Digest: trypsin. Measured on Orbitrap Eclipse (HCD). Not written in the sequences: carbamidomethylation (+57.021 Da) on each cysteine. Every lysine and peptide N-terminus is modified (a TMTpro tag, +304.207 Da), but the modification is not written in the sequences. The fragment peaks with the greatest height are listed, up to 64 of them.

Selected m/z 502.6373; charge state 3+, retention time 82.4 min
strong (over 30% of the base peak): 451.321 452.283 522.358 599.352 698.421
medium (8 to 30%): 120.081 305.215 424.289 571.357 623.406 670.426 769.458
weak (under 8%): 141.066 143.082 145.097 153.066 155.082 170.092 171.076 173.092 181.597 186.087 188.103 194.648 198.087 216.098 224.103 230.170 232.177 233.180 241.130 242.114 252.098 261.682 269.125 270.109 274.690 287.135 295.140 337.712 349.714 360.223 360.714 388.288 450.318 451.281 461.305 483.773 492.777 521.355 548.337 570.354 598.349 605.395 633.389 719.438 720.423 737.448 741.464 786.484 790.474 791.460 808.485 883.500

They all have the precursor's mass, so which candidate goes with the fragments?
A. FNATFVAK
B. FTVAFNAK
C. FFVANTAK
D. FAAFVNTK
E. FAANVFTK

The answer is C.

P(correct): 0.99
Matched peaks: 120.081 [Imm-F] | 145.097 [int TA-CO] | 155.082 [int TA-H2O] | 173.092 [int TA] | 186.087 [int AN] | 188.103 [int NT-CO] | 198.087 [int NT-H2O] | 216.098 [int NT] | 261.682 [y2++] | 269.125 [int ANT-H2O] | 287.135 [int ANT] | 305.215 [tag ion] | 360.223 [y4-H2O++] | 360.714 [y4-NH3++] | 424.289 [a1] | 451.321 [y1] | 452.283 [b1] | 522.358 [y2] | 571.357 [a2] | 599.352 [b2] | 605.395 [y3-H2O] | 623.406 [y3] | 670.426 [a3] | 698.421 [b3] | 719.438 [y4-H2O] | 720.423 [y4-NH3] | 737.448 [y4] | 741.464 [a4] | 769.458 [b4] | 790.474 [y5-H2O] | 791.460 [y5-NH3] | 808.485 [y5] | 883.500 [b5]